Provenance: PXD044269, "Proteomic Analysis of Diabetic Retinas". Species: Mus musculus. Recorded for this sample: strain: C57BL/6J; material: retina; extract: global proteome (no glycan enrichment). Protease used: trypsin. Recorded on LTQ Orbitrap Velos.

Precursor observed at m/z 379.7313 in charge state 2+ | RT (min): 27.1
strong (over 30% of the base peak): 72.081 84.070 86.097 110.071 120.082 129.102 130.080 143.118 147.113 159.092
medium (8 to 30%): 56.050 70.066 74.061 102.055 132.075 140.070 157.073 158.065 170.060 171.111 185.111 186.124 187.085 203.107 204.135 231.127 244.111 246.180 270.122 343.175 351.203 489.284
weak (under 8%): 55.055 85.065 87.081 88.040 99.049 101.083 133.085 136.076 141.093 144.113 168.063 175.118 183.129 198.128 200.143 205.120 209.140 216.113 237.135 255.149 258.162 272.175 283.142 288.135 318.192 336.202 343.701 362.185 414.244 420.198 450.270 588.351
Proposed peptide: GLVGWVK (0.95)
Modifications: none; Precursor mass error: -0.8 ppm; Explained intensity: 44%; Cleavages seen: 4 of 6; Source protein: Acylphosphatase-2 (Acyp2, P56375); Protein positions: 42-48; Observed mass: 757.448 Da
Matched peaks:
* 143.118 = a2
* 86.097 = L/I immonium
* 159.092 = W immonium
* 72.081 = V immonium
* 129.102 = y1-H2O
* 147.113 = y1
* 343.175 = internal-VGW
* 246.180 = y2
* 171.111 = b2
* 489.284 = y4
* 588.351 = y5